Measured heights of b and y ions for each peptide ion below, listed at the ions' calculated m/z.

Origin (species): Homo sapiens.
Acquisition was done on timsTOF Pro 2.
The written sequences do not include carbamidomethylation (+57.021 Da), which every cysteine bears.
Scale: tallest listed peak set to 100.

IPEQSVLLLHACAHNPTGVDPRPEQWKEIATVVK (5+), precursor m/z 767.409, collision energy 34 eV
246.181  79 = y2+
555.277  81 = b5+
630.419  39 = y6+
654.346  59 = b6+
681.366  12 = b12++
759.461  53 = y7+
767.430  100 = b7+
785.414  93 = b14++
840.975  63 = y14++
842.435  58 = b15++
880.514  52 = b8+
898.489  73 = y15++
976.534  58 = y17++
993.598  53 = b9+
1075.584  37 = y19++
1077.044  60 = b20++

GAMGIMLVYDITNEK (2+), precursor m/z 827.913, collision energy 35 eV
317.128  70 = b4+
390.198  45 = y3+
430.212  60 = b5+
491.246  43 = y4+
561.252  70 = b6+
604.330  27 = y5+
674.336  81 = b7+
719.357  64 = y6+
773.405  39 = b8+
882.420  100 = y7+
936.468  64 = b9+
981.489  43 = y8+
1094.573  60 = y9+
1164.579  52 = b11+
1225.613  51 = y10+
1395.719  66 = y12+

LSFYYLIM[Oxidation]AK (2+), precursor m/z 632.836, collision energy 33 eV
348.192  59 = b3+
365.185  84 = y3+
478.269  100 = y4+
591.353  69 = y5+
754.417  67 = y6+
917.480  54 = y7+
1151.581  41 = y9+

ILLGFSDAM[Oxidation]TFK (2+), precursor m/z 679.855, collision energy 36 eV
227.175  90 = b2+
397.281  60 = b4+
613.301  54 = y5+
728.328  61 = y6+
815.360  100 = y7+
962.429  76 = y8+
964.481  70 = b9+
1019.450  66 = y9+
1132.534  51 = y10+
1212.597  27 = b11+

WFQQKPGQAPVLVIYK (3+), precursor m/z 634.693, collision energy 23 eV
334.155  48 = b2+
416.271  100 = y7++
462.214  32 = b3+
500.754  22 = b8++
522.329  44 = y4+
536.272  82 = b9++
635.413  15 = y5+
718.367  45 = b5+
720.932  54 = y13++
784.962  62 = y14++
831.534  22 = y7+
858.496  69 = y15++
872.441  28 = b7+
902.571  26 = y8+
1071.537  21 = b9+

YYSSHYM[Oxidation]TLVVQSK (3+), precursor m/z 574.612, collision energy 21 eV
327.134  35 = b2+
414.166  32 = b3+
461.272  10 = y4+
474.681  80 = b7++
560.340  41 = y5+
581.747  42 = b9++
611.318  66 = y10++
631.282  43 = b10++
654.834  51 = y11++
673.424  29 = y6+
680.816  82 = b11++
698.350  100 = y12++
774.472  12 = y7+
779.882  49 = y13++
801.320  53 = b6+
921.507  38 = y8+
1084.571  31 = y9+

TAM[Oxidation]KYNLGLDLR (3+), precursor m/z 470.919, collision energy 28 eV
288.203  70 = y2+
403.230  56 = y3+
516.314  32 = y4+
546.314  25 = y9++
573.336  100 = y5+
611.286  29 = b5+
619.832  29 = y10++
686.420  44 = y6+
725.329  41 = b6+
800.462  23 = y7+
895.434  25 = b8+
963.526  40 = y8+
1091.621  33 = y9+

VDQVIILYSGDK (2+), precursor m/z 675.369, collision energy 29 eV
319.161  43 = y3+
343.161  82 = b3+
406.193  46 = y4+
442.230  36 = b4+
555.314  47 = b5+
569.257  38 = y5+
668.398  25 = b6+
682.341  54 = y6+
781.482  15 = b7+
795.425  100 = y7+
908.509  48 = y8+
944.545  5 = b8+
1007.577  51 = y9+
1088.599  23 = b10+
1135.636  23 = y10+
1250.663  20 = y11+